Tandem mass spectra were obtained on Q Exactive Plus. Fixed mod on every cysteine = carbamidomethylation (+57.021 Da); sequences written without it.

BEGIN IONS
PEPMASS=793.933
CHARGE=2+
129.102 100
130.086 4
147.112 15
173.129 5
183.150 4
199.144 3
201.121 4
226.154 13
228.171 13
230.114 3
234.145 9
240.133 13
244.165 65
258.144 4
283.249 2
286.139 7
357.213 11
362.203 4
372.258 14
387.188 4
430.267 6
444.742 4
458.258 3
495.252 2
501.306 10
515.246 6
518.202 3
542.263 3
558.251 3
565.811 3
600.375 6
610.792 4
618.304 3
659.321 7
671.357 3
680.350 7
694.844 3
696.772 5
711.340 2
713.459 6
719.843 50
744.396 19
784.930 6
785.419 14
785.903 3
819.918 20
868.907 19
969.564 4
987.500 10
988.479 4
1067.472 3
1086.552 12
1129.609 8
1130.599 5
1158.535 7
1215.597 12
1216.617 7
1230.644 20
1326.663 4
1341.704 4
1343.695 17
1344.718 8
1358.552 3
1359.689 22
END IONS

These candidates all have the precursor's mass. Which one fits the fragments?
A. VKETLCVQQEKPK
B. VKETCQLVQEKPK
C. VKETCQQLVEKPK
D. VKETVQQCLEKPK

C

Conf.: 0.99
Peak annotations:
147.112: y1
244.165: y2
372.258: y3
501.306: y4
600.375: y5
713.459: y6
969.564: y8
1129.609: y9
1230.644: y10
1359.689: y11
680.350: y11^2
744.396: y12^2
228.171: b2
357.213: b3
458.258: b4
987.500: b8
1086.552: b9
1215.597: b10
1343.695: b11
129.102: y1-H2O
130.086: y1-NH3
226.154: y2-H2O
1341.704: y11-H2O
1326.663: b11-NH3
430.267: a4
784.930: parent-H2O^2
785.419: parent-NH3^2
240.133: internal KE-H2O
258.144: internal KE
518.202: internal TCQQ
1130.599: y9 isotope
1216.617: b10 isotope
1344.718: b11 isotope